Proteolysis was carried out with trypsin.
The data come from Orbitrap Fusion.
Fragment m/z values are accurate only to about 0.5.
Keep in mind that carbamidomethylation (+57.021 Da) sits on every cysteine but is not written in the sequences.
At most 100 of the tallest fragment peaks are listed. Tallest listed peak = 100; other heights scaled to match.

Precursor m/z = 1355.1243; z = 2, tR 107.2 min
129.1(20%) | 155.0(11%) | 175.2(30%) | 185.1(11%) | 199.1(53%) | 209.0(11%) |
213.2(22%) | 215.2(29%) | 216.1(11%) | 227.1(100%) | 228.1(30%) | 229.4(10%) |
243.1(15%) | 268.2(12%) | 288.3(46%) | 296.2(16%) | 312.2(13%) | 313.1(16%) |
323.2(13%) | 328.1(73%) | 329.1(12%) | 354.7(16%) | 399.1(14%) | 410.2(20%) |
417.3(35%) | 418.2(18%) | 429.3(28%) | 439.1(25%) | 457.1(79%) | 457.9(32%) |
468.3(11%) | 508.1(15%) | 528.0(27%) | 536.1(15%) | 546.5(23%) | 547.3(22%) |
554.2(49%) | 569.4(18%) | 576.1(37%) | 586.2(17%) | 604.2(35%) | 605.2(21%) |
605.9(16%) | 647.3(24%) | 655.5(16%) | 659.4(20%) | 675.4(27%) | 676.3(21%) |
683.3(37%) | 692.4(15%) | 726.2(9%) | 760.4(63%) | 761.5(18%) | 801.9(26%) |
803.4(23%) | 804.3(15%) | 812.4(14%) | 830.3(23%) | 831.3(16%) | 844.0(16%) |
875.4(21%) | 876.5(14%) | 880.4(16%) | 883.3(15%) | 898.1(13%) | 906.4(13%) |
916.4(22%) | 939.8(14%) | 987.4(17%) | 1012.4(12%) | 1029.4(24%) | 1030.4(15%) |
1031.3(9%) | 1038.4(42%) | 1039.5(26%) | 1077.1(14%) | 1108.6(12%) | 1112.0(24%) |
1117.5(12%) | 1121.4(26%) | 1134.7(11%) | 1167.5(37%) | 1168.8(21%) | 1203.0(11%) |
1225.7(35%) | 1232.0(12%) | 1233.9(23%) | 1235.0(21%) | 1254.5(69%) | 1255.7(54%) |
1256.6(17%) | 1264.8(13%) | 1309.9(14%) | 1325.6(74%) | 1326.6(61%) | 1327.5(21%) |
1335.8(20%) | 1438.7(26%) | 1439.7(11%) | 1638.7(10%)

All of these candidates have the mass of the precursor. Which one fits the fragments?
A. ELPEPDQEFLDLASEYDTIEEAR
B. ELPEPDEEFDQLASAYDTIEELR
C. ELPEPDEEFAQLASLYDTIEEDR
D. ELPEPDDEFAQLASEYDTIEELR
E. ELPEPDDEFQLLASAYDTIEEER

The peptide is ELPEPDDEFAQLASEYDTIEELR (D). Matching the b and y ions to the spectrum gives 5 for A, 13 for B, 6 for C, 15 for D and 5 for E.

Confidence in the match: high, 99%
Fragment annotation:
y(1) 175.2
a(2) 215.2
b(2) 243.1
y(2) 288.3
a(3) 312.2
y(3) 417.3
y(5) 659.4
y(6) 760.4
y(6) isotope 761.5
y(7) 875.4
y(7) isotope 876.5
y(8) 1038.4
y(8) isotope 1039.5
y(9) 1167.5
y(10) 1254.5
y(10) isotope 1255.7
y(11) 1325.6
y(11) isotope 1326.6
y(12) 1438.7
y(12) isotope 1439.7